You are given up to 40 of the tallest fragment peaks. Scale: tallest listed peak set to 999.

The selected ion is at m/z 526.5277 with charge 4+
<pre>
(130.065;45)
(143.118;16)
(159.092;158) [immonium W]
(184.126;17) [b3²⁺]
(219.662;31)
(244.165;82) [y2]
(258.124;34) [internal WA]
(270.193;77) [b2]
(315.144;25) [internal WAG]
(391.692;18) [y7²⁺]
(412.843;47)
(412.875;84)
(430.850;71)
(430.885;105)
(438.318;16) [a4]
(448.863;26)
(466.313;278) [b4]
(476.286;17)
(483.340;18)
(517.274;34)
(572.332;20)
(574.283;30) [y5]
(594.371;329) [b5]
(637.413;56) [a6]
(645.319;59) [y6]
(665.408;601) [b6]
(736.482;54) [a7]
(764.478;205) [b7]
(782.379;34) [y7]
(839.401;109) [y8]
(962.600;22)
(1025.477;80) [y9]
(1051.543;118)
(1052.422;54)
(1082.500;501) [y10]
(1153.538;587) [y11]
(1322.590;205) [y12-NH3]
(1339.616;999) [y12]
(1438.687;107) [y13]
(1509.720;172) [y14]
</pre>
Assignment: RIPVQAVWAGWGHASENPK
Certainty: 99%
Mods: none
Calculated mass: 2102.0810 Da
Mass error: +0.3 ppm
Bonds covered: 14 of 18
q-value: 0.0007
Residues the ladder does not order: R1-I2, S15-N17, P18-K19

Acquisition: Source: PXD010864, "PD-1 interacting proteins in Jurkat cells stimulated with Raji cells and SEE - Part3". The biological material was derived from Homo sapiens. Conditions of this sample: strain: Jurkat T cells with Raji B cells; material: cell lysate; extract: Strep-Tactin affinity purification of PD-1 complexes. Digestion protease: trypsin. MS used: Orbitrap Fusion Lumos. Note that fragments of known charge are reported as if singly charged.